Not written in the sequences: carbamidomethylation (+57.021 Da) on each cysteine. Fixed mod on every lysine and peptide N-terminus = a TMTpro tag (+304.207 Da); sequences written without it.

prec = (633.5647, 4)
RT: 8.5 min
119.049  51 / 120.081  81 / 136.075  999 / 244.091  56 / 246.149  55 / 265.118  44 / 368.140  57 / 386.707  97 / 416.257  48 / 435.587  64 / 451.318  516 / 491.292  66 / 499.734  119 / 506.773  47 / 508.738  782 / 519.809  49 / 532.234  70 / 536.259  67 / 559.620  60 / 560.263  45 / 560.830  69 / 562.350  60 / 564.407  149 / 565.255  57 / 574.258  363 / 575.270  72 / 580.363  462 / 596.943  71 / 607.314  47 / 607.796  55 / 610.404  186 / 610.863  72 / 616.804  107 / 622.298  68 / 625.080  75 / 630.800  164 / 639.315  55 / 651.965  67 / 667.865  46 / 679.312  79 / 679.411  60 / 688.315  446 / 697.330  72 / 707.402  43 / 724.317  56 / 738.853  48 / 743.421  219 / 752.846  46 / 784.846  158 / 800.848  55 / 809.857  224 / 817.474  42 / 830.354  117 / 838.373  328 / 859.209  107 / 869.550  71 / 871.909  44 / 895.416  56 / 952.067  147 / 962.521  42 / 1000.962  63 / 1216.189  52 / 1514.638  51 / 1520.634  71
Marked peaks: 451.318 y1, 580.363 y2, 743.421 y3, 491.292 b1, 508.738 b6^2, 574.258 b7^2, 630.800 b8^2, 688.315 b9^2, 809.857 b11^2, 838.373 b12^2, 562.350 y2-18, 499.734 b6-18^2, 565.255 b7-18^2, 679.312 b9-18^2, 800.848 b11-18^2, 244.091 DQ internal, 136.075 immonium Y
Top candidate: WN(+0.98)GHTDMIDQDGLYEK
Chance of being right: 0.90
Other contenders: none
PTMs: deamidation on N2
Formula: C99[13C]14H169N23[15N]4O36S
Monoisotopic mass: 2530.2295 Da
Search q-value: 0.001
Protein match: Prenylcysteine oxidase 1 (PCYOX1, Q9UHG3)
Residues: 485-500
Taxon: Homo sapiens
Residues whose order the peaks leave open: N2-D6, Q10-D11

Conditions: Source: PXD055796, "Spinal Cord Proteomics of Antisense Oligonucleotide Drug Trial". Organism(s): Homo sapiens. Conditions of this sample: run type: fraction series; material: spinal cord tissue; extract: high-pH reversed-phase peptide fraction; fraction: 55. The protein sample was treated with trypsin for digestion. MS/MS on Orbitrap Astral, fragmentation by HCD.